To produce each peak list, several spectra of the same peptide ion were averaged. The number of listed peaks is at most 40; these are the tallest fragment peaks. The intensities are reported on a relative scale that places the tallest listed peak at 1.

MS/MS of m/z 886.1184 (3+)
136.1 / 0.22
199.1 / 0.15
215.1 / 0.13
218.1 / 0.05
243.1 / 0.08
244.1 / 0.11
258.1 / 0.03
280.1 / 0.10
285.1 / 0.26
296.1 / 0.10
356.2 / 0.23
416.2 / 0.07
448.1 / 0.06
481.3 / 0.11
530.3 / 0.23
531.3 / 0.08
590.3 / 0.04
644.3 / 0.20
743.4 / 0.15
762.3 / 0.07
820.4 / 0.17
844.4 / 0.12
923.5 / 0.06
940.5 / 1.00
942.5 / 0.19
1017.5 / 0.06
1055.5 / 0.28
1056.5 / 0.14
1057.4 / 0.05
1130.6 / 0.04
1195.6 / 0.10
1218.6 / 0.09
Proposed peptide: IGNVPVYTFGFGADYDPTVLNAVAR [probable]
Modifications: none
Theoretical neutral mass: 2655.3333 Da
Share of listed intensity explained: 65%
Order not fixed by the main ion series: I1-N3, V4-P5, V6-Y7, F9-F11, G12-D14, P17-L20, A22-R25
Identified fragments: {"416.2": "y(4)", "530.3": "y(5)", "940.5": "y(9)", "1055.5": "y(10)", "1218.6": "y(11)", "285.1": "b(3)", "481.3": "b(5)", "743.4": "b(7)", "844.4": "b(8)", "1195.6": "b(11)", "923.5": "y(9)-NH3", "356.2": "a(4)", "136.1": "imm Y", "531.3": "y(5) 13C", "1056.5": "y(10) 13C"}

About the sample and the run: Material from Zea mays was analysed. Fragmentation by HCD. Fragment masses are of low resolution, good to about 0.5 m/z.